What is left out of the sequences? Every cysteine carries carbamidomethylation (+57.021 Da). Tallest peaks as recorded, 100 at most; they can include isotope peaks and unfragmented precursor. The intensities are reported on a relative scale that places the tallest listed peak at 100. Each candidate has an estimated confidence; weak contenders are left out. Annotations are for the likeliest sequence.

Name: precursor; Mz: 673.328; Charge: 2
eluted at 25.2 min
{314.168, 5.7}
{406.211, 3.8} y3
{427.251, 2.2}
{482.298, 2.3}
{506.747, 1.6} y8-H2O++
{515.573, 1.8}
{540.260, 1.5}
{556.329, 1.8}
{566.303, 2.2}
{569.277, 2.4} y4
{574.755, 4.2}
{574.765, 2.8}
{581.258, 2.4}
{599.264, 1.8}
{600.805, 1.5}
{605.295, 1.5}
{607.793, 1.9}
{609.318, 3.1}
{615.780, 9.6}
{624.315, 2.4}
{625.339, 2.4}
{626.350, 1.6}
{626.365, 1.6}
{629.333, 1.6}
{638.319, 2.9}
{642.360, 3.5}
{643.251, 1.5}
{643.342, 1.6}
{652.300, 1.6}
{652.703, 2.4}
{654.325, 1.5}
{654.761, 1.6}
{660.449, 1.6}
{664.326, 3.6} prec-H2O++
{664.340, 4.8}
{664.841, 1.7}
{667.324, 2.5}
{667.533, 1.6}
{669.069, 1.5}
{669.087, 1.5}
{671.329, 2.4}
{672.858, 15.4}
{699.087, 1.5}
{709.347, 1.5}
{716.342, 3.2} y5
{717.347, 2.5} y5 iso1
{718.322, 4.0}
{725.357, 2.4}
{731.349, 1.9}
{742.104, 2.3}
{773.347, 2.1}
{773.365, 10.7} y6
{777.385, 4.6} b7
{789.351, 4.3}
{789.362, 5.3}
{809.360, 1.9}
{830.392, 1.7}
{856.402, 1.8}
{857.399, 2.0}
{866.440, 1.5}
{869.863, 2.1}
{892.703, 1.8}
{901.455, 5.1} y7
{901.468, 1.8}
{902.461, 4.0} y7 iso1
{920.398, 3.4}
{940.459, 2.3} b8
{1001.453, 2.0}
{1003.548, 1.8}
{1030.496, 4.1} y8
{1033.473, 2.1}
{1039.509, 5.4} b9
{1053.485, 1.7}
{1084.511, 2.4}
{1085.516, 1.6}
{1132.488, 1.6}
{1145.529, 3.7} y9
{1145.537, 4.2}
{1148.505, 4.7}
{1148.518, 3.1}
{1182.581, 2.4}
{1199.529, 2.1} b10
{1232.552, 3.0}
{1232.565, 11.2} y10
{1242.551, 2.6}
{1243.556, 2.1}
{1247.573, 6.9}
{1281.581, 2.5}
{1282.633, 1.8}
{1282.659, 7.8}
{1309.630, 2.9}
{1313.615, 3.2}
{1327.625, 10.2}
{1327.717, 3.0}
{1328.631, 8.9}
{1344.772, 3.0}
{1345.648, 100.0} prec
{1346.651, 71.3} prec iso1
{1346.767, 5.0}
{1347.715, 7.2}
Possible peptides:
- ISDEKGFYVCK - firm
Elemental formula: C60H92N14O19S
Backbone bonds with an ion: 10 of 10

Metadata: Sample origin: Chryseobacterium nematophagum. Conditions of this sample: material: culture supernatant (secreted proteins); time: overnight culture; extract: TCA precipitation. The peptides result from digestion with trypsin. The peptides were measured on timsTOF HT.